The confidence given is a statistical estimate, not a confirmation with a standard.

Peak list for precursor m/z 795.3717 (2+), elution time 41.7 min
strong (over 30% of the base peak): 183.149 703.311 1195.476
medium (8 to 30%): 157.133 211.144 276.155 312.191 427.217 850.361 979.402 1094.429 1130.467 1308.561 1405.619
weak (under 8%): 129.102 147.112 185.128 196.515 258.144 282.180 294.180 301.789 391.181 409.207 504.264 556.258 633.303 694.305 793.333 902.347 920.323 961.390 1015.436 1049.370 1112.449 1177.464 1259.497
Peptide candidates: {"AIPITDEGC[+57.0215]ELDEK": 0.99}
Mods: carbamidomethylation on C9; Elemental formula: C66H108N16O27S; Calculated monoisotopic mass: 1588.7291 Da; Error: -0.1 ppm; Bond coverage: 12 of 13; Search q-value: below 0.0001; Organism: Sordaria macrospora; Order not shown by the fragments: A1-I2
Explained peaks:
* 1195.476 = y10
* 183.149 = internal IP-CO
* 703.311 = y12++
* 211.144 = internal IP
* 1094.429 = y9
* 1405.619 = y12
* 850.361 = y7
* 157.133 = a2
* 979.402 = y8
* 1308.561 = y11
* 276.155 = y2
* 312.191 = internal PIT
* 427.217 = internal PITD
* 694.305 = y12-H2O++
* 391.181 = y3
* 258.144 = y2-H2O
* 185.128 = b2
* 1177.464 = y10-H2O
* 504.264 = y4
* 556.258 = internal PITDE
* 147.112 = y1
* 282.180 = b3
* 129.102 = y1-H2O
* 793.333 = y6
* 961.390 = y8-H2O
* 633.303 = y5
* 294.180 = internal PIT-H2O

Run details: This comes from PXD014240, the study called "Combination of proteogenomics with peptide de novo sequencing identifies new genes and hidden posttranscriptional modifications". Sample: Sordaria macrospora. Proteogenomics study refining the genome annotation of the model fungus Sordaria macrospora by combining database searches, six-frame translation and de novo peptide sequencing. Wild-type mycelium was grown in different media (BMM, CM, SWG) and for different times (2 to 7 days) to cover developmental and physiological states, including detection of A-to-I RNA editing events. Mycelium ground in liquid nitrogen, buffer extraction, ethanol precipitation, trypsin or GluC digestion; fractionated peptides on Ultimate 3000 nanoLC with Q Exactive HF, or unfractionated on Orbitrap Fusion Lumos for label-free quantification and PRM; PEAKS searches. The sample: strain: R19027 (wild type); genotype: wild type; genome: PRJNA391581; material: mycelium; time: 7 days; medium: BMM liquid medium; method: trypsin digestion, pH 8. Digestion enzyme: trypsin.